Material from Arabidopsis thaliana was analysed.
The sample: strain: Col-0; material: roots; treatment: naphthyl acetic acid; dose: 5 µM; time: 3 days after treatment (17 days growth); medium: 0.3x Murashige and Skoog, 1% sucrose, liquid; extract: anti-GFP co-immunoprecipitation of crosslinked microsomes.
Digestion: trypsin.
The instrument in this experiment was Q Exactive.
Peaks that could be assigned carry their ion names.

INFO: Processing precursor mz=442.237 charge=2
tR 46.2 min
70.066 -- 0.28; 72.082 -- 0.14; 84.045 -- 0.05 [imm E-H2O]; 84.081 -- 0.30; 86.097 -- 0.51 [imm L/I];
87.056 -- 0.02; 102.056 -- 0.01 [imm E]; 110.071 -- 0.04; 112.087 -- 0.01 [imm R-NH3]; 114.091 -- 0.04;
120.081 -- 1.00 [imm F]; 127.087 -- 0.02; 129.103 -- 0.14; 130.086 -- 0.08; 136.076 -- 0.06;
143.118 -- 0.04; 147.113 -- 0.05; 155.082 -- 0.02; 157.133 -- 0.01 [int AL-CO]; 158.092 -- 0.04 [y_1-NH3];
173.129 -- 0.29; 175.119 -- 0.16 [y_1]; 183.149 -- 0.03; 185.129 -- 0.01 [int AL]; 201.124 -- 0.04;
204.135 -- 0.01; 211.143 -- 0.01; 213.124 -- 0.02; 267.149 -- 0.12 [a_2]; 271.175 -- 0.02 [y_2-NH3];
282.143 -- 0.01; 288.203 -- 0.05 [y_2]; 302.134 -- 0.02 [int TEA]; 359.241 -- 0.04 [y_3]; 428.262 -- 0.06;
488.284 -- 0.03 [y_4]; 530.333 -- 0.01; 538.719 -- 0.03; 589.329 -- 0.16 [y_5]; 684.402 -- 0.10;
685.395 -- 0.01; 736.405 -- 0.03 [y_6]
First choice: FFTEALR, 99%
Formula: C42H62N10O11 | Bond coverage: 6 of 6 | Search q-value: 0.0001 | From protein: Sterol 14-demethylase (CYP51G1, Q9SAA9) | Residues: 136-142 | Species: Arabidopsis thaliana | Stretches of unproven order: none